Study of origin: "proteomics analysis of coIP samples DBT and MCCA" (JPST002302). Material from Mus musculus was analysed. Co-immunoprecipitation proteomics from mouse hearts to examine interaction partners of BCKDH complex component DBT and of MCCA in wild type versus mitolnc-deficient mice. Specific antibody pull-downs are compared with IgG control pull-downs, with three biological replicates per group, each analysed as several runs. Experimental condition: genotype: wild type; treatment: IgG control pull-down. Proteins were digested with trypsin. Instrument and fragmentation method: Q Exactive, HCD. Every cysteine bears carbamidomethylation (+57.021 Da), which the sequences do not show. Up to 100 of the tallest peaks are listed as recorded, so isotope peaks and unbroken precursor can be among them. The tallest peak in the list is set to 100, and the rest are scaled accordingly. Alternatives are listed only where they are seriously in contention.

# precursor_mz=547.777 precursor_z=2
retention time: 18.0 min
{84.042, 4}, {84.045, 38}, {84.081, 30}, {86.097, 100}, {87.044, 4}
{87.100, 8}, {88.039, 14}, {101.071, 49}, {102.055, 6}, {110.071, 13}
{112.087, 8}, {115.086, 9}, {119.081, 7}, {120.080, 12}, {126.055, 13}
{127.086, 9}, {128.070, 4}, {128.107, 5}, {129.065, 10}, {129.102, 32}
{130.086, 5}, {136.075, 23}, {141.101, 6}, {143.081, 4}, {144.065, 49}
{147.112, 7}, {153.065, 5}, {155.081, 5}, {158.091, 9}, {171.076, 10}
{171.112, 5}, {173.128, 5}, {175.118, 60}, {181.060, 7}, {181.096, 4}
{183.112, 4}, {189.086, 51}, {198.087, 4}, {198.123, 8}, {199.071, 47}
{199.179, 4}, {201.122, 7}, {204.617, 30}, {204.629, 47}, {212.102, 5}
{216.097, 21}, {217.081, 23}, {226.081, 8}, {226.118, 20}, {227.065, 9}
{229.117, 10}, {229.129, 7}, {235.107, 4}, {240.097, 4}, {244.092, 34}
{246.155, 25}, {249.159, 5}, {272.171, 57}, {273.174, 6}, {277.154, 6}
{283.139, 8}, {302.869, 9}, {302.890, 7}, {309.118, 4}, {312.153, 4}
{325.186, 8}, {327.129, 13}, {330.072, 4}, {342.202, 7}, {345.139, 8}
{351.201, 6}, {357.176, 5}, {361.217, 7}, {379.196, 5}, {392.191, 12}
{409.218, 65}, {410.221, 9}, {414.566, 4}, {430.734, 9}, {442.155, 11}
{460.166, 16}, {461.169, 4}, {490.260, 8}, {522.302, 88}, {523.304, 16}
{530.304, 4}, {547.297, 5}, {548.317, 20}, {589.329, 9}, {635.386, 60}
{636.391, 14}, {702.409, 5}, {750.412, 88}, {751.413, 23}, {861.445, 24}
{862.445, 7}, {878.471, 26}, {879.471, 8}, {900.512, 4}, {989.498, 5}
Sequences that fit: {"DTQDILYAR": 0.99}
Modified residues: none | Monoisotopic mass: 1093.5404 Da | Matched intensity: 64% | Measured neutral mass: 1093.539 Da | Order not fixed by the main ion series: none
Peak assignments: 175.118 -> y1; 246.155 -> y2; 409.218 -> y3; 522.302 -> y4; 635.386 -> y5; 750.412 -> y6; 878.471 -> y7; 490.260 -> y8++; 217.081 -> b2; 345.139 -> b3; 460.166 -> b4; 158.091 -> y1-NH3; 229.129 -> y2-NH3; 392.191 -> y3-NH3; 861.445 -> y7-NH3; 430.734 -> y7-H2O++; 199.071 -> b2-H2O; 327.129 -> b3-H2O; 442.155 -> b4-H2O; 88.039 -> a1; 189.086 -> a2; 201.122 -> int. DI-CO; 216.097 -> int. QD-CO; 229.117 -> int. DI; 235.107 -> int. YA; 244.092 -> int. QD; 249.159 -> int. LY-CO; 277.154 -> int. LY; 342.202 -> int. DIL; 357.176 -> int. QDI; 84.045 -> imm(Q-NH3); 86.097 -> imm(L/I); 101.071 -> imm(Q); 112.087 -> imm(R-NH3); 136.075 -> imm(Y); 87.100 -> imm(L/I) 13C; 410.221 -> y3 13C; 461.169 -> b4 13C; 523.304 -> y4 13C; 636.391 -> y5 13C; 751.413 -> y6 13C; 862.445 -> y7-NH3 13C; 879.471 -> y7 13C